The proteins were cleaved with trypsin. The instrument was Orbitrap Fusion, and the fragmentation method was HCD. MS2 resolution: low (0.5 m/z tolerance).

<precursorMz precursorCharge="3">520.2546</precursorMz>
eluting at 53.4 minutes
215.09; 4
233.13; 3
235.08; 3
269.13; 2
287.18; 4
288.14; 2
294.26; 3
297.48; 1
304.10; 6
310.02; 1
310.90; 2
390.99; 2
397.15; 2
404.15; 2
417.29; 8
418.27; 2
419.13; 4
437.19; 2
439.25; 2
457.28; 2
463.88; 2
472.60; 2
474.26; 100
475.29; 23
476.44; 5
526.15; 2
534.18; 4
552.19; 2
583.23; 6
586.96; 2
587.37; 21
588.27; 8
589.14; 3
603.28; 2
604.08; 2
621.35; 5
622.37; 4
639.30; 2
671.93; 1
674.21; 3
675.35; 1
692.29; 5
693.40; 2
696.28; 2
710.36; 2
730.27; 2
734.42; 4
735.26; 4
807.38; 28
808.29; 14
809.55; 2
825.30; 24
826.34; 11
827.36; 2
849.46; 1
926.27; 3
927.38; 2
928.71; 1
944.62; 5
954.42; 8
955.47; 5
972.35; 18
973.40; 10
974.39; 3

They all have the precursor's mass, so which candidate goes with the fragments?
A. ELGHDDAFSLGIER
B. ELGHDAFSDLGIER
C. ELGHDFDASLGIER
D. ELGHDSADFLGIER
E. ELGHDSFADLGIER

Pick D, ELGHDSADFLGIER.

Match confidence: almost certain, 99%
Interpreted peaks: [(215.09, "a2"), (287.18, "y2-NH3"), (294.26, "y5^2+"), (304.10, "y2"), (417.29, "y3"), (418.27, "y3 isotope"), (457.28, "y4-NH3"), (474.26, "y4"), (475.29, "y4 isotope"), (552.19, "b5"), (587.37, "y5"), (588.27, "y5 isotope"), (639.30, "b6"), (692.29, "b7-H2O"), (693.40, "b7-H2O isotope"), (734.42, "y6"), (807.38, "b8-H2O"), (808.29, "b8-H2O isotope"), (825.30, "b8"), (826.34, "b8 isotope"), (849.46, "y7"), (954.42, "b9-H2O"), (955.47, "b9-H2O isotope"), (972.35, "b9"), (973.40, "b9 isotope")]